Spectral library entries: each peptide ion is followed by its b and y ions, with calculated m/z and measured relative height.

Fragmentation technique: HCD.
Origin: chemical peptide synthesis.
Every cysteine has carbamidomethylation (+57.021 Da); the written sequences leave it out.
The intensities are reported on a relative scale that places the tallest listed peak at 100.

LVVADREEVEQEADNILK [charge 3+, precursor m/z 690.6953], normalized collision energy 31
147.113 20 y1
213.160 63 b2
244.166 2 y4++
260.197 20 y2
312.228 6 b3
373.281 4 y3
456.743 5 b8++
487.324 11 y4
602.351 8 y5
673.388 17 y6
699.349 2 b12++
786.897 6 y13++
802.430 13 y7
844.410 7 y14++
849.402 3 b15++
879.929 34 y15++
905.945 1 b16++
912.479 16 b8
929.463 100 y16++
978.997 10 y17++
1011.547 9 b9
1059.532 6 y9
1140.589 8 b10
1158.600 3 y10

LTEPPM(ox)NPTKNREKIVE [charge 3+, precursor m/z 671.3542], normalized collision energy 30
148.060 5 y1
215.139 16 b2
247.129 4 y2
344.182 2 b3
607.349 3 y10++
664.370 3 y11++
737.888 2 y12++
786.414 16 y13++
826.925 5 b14++
834.941 100 y14++
899.462 15 y15++
949.986 10 y16++
1213.690 3 y10

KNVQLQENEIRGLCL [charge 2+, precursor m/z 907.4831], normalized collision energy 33
132.102 3 y1
243.145 50 b2
292.133 41 y2
342.214 59 b3
470.272 19 b4
583.356 24 b5
618.339 46 y5
676.868 9 b11++
705.378 12 b12++
711.415 7 b6
731.423 56 y6
761.920 13 b13++
840.457 4 b7
841.936 9 b14++
843.436 6 y14++
860.466 19 y7
974.509 63 y8
1083.543 7 b9
1103.551 57 y9
1231.610 100 y10
1344.694 71 y11
1472.753 25 y12
1571.821 12 y13
1685.864 4 y14

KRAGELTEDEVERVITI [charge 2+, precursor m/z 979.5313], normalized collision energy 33
233.150 20 y2
285.203 18 b2
542.305 23 b5
601.403 29 y5
679.333 11 b12++
757.384 47 b13++
806.918 17 b14++
829.514 26 y7
863.460 27 b15++
885.479 21 b8
913.984 20 b16++
915.484 23 y16++
958.557 100 y8
1000.506 91 b9
1073.584 21 y9
1129.548 12 b10
1303.674 21 y11
1357.659 18 b12
1602.822 11 y14
1673.859 31 y15

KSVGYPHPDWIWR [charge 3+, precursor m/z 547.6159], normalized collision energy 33
175.119 34 y1
216.134 8 b2
315.203 2 b3
361.198 14 y2
372.224 1 b4
385.203 13 b7++
436.724 48 y6++
474.282 12 y3
491.243 5 b9++
505.254 20 y7++
535.287 20 b5
553.780 48 y8++
584.283 1 b10++
632.340 12 b6
635.312 6 y9++
660.362 46 y4
663.823 21 y10++
713.357 19 y11++
756.873 38 y12++
769.399 15 b7
775.389 21 y5
872.441 100 y6
1009.500 9 y7
1106.553 27 y8
1326.638 1 y10